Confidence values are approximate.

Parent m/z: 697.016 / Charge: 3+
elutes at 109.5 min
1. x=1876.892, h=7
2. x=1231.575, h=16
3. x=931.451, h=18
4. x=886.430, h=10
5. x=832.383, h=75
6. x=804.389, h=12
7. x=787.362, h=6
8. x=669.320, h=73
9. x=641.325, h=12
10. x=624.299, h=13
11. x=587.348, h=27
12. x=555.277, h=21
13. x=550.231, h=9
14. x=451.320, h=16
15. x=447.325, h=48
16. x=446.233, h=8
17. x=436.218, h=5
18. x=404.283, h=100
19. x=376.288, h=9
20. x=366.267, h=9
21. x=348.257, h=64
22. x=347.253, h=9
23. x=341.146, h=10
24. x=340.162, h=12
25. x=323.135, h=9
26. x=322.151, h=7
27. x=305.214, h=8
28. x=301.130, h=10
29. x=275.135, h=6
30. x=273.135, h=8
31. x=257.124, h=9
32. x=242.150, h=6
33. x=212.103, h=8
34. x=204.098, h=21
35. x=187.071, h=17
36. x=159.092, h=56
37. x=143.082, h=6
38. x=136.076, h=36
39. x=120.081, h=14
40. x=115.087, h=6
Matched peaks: 204.098 y2 +AN | 275.135 y3 +A | 404.283 b1 +[TMTpro]-V | 555.277 b2 +C[Trioxidation] | 669.320 b3 +N | 832.383 b4 +Y | 931.451 b5 +V | 1231.575 b7 +NW | 187.071 y2-NH3 | 257.124 y3-H2O | 376.288 a1 | 641.325 a3 | 804.389 a4 | 115.087 int AA-CO | 143.082 int AA | 242.150 int IQ | 273.135 int NW-CO | 301.130 int NW | 136.076 imm. Y | 159.092 imm. W | 305.214 whole tag
ID: [TMTpro]-VC[Trioxidation]NYVNWIQQTIAAN
How sure: 0.90
Close rivals: none in contention
Modifications: a TMTpro tag on the N-terminus and trioxidation on C2 | Elemental formula: C85[13C]7H142N22[15N]2O29S | Cleavages seen: 8 of 14 | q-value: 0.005 | Species: Sus scrofa | Precursor neutral mass: 2088.026 Da

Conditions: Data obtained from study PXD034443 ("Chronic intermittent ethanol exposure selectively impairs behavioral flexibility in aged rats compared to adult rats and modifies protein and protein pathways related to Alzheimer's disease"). Taxonomy: Rattus norvegicus. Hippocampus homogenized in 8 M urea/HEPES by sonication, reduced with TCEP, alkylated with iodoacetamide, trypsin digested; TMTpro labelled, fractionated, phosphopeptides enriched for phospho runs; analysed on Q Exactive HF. Recorded for this sample: material: hippocampus; time: aged (70 weeks old at start); tmt mix: ethanol gavage and water gavage rats; fraction: 15. Digest: trypsin. MS/MS acquired on Q Exactive HF.